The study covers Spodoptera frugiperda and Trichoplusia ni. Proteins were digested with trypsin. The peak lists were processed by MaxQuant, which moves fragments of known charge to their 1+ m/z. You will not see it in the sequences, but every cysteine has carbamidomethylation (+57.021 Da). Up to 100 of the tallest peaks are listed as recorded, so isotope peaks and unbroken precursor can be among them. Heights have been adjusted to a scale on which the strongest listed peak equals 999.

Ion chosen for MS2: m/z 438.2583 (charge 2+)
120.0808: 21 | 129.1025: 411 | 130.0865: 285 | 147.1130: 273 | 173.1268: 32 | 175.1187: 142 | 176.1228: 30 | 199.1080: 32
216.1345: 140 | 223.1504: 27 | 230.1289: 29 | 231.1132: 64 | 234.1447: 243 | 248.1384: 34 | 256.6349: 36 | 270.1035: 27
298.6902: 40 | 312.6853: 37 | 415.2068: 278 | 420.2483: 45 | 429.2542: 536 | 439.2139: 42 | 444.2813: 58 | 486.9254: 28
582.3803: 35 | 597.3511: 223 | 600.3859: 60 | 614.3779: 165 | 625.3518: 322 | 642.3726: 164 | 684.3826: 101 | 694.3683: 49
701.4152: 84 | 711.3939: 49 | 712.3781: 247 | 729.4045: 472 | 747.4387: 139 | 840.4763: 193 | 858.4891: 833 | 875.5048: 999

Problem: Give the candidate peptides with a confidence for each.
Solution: QFRPLSK
Probability correct: 98%
Other candidates: none

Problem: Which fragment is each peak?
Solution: 147.1130 (y1) | 234.1447 (y2) | 444.2813 (y4) | 600.3859 (y5) | 642.3726 (b5) | 729.4045 (b6) | 129.1025 (y1-H2O) | 130.0865 (y1-NH3) | 216.1345 (y2-H2O) | 415.2068 (b3-NH3) | 256.6349 (b4-NH3 2+) | 625.3518 (b5-NH3) | 312.6853 (b5-H2O 2+) | 711.3939 (b6-H2O) | 712.3781 (b6-NH3) | 248.1384 (a2) | 614.3779 (a5) | 429.2542 (parent-H2O 2+) | 875.5048 (parent) | 120.0808 (imm F)

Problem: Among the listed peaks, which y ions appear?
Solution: y1, y2, y4 and y5.

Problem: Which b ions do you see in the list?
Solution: b5 and b6.

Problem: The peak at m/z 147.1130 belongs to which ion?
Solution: That peak, m/z 147.1130, is y1: the last residue (K), charge 1+.

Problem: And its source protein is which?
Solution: EH domain-containing protein 3 (LOC118278304, A0A9R0DHG6, Spodoptera frugiperda), residues 118 to 124; it is shared, with other genes numbering 2.